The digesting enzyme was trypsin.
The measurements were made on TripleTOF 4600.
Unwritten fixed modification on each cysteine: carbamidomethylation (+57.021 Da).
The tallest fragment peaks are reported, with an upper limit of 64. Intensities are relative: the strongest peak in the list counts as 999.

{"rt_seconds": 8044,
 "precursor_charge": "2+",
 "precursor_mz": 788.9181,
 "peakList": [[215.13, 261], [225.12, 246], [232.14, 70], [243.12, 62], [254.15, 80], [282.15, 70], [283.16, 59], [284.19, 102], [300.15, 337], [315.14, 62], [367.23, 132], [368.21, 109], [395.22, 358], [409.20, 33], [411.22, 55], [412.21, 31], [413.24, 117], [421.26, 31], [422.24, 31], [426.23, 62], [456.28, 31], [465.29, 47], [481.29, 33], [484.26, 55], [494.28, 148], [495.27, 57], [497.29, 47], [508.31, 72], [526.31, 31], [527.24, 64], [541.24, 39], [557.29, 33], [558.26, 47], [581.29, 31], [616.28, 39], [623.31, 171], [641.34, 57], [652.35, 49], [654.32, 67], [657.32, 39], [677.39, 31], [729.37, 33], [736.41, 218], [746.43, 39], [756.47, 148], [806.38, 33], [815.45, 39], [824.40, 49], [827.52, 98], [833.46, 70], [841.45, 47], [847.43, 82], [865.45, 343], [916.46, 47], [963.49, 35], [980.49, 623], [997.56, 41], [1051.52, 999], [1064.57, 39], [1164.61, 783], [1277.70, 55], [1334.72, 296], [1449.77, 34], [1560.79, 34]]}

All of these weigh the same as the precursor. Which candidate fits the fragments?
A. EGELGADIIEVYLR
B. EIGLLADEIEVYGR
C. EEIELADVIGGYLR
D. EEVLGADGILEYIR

Option B. Matched b and y ions by option: 0 for A, 13 for B, 0 for C and 0 for D.

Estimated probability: 99%
Annotated peaks: 225.12 -> b2-H2O, 232.14 -> y2, 282.15 -> b3-H2O, 300.15 -> b3, 413.24 -> b4, 494.28 -> y4, 508.31 -> b5-H2O, 623.31 -> y5, 736.41 -> y6, 841.45 -> b8, 847.43 -> y7-H2O, 865.45 -> y7, 980.49 -> y8, 1051.52 -> y9, 1164.61 -> y10, 1277.70 -> y11, 1334.72 -> y12